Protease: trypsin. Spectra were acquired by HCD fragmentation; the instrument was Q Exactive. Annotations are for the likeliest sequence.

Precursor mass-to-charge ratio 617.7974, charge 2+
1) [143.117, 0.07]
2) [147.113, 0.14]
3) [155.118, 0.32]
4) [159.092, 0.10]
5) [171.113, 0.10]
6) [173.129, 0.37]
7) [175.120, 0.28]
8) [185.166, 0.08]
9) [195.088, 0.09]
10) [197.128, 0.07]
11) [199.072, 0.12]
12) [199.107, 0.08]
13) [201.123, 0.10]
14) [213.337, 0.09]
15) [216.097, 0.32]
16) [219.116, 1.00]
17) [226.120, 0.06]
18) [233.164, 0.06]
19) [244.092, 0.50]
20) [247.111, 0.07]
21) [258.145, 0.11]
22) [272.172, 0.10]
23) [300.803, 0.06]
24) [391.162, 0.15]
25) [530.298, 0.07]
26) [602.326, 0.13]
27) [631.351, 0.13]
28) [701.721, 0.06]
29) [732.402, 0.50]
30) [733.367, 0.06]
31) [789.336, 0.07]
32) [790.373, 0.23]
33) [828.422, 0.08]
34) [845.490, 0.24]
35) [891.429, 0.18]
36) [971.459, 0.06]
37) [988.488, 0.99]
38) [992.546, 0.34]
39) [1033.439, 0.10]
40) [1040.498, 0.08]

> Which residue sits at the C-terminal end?
Arginine [R].

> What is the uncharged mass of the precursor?
First m/z − 1.00728, then × 2: 1233.580 Da.

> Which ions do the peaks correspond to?
y1	175.120
y6	602.326
y7	733.367
y9	891.429
y10	988.488
b2	247.111
y10-NH3	971.459
a2	219.116

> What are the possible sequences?
M[Oxidation]VPTGMGAGLER
Reliability: almost certain, 99%

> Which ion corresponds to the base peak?
m/z 219.116 is labelled a2, which refers to the first 2 residues (MV), charge 1+, minus CO.

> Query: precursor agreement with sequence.
From the calculated m/z, 617.7996, an error of -3.5 ppm follows.

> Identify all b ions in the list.
b2.

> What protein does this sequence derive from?
Heterogeneous nuclear ribonucleoprotein M (Hnrnpm, Q62826), residues 492 to 503.